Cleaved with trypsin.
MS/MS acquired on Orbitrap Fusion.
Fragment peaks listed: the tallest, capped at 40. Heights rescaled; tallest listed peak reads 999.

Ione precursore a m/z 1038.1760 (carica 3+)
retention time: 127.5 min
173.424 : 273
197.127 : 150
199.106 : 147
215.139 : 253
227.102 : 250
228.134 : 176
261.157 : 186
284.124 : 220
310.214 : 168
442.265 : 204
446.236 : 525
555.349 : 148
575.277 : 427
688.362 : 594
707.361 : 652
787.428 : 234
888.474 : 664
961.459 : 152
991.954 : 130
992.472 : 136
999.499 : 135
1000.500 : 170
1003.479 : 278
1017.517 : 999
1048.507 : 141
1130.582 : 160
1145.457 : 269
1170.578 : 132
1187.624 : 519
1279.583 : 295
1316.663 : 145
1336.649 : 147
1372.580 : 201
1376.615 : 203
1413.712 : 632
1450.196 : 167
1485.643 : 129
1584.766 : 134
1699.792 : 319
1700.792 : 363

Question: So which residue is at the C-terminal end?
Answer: Lysine, K.

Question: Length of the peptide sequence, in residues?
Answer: 28 residues.

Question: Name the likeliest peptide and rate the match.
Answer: LTLNLGYSHPVEMEDPEGIETVLEGQNK
Estimated probability: 0.99

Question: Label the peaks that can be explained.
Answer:
197.127: b2-H2O+
199.106: int(PE-CO)
215.139: b2+
227.102: int(PE)
228.134: int(LN)
261.157: y2+
284.124: int(PEG)
310.214: b3-H2O+
442.265: b4+
446.236: y4+
555.349: b5+
575.277: y5+
688.362: y6+
707.361: y13++
787.428: y7+
888.474: y8+
991.954: b18++
999.499: y9-H2O+
1000.500: y9-NH3+
1017.517: y9+
1048.507: b19++
1187.624: y11+
1279.583: y23++
1316.663: y12+
1413.712: y13+
1584.766: b14+
1699.792: b15+
1700.792: b15+ M+1

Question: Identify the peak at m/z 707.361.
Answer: The peak at m/z 707.361 comes from y13++, that is, the last 13 residues (PEGIETVLEGQNK), charge 2+.